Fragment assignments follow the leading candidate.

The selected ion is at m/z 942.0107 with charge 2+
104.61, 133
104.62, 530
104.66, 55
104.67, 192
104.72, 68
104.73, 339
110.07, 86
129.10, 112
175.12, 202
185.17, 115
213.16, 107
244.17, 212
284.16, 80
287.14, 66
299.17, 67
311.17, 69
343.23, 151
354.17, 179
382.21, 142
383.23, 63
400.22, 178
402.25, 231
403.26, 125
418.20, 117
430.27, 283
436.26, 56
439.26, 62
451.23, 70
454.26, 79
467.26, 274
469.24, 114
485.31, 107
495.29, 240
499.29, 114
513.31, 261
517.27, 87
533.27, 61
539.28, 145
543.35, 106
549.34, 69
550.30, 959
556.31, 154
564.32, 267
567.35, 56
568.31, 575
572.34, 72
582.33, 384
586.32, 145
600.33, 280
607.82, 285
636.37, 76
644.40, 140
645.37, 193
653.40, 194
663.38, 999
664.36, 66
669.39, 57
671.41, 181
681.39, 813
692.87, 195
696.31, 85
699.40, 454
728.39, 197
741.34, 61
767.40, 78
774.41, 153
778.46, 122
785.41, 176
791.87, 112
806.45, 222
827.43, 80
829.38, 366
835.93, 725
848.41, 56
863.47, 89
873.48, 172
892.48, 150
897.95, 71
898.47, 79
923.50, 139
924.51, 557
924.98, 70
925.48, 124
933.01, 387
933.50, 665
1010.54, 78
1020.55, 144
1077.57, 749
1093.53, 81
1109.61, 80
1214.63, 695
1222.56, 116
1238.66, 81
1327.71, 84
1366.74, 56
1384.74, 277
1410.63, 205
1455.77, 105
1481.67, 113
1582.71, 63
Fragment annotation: [(1077.57, "y9"), (835.93, "y15++"), (1214.63, "y10"), (933.50, "p-NH3++"), (933.01, "p-H2O++"), (607.82, "y10++"), (1384.74, "y12"), (806.45, "b8"), (175.12, "y1"), (728.39, "y13++"), (692.87, "y12++"), (645.37, "y5"), (400.22, "ITNA internal"), (785.41, "y14++"), (873.48, "y7"), (556.31, "b6"), (774.41, "y6"), (892.48, "y16++"), (539.28, "y9++"), (1020.55, "y8"), (418.20, "y3"), (185.17, "a2"), (499.29, "b5"), (213.16, "b2"), (1455.77, "y13"), (863.47, "b9"), (517.27, "y4"), (110.07, "immonium H"), (1327.71, "y11"), (1238.66, "b12"), (827.43, "y15-NH3++"), (1109.61, "b11"), (1010.54, "b10"), (664.36, "y11++"), (287.14, "y2-NH3"), (669.39, "b7"), (1366.74, "b13")]
Assignment: VITNAGLHGFVEKVNER
Est. probability: 99%
Formula: C83H135N25O25 | Monoisotopic mass: 1882.0061 Da | Precursor mass error: +0.4 ppm | Bonds covered: 15 of 16 | Source protein: Sec translocon accessory complex subunit YajC (Amuc_0275, B2UMR1) | Organism: Akkermansia muciniphila | Measured neutral mass: 1882.007 Da

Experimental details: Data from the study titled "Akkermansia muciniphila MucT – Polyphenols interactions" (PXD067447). Material from Akkermansia muciniphila ATCC BAA-835 was analysed. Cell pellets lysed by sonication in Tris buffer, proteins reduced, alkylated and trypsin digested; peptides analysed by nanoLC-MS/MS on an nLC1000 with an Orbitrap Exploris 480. Sample conditions: strain: MucT (ATCC BAA-835); material: cells; medium: basal medium; treatment: vehicle control; time: 21 h. The digest was prepared with trypsin. Which instrument and fragmentation? Orbitrap Exploris 480 and HCD.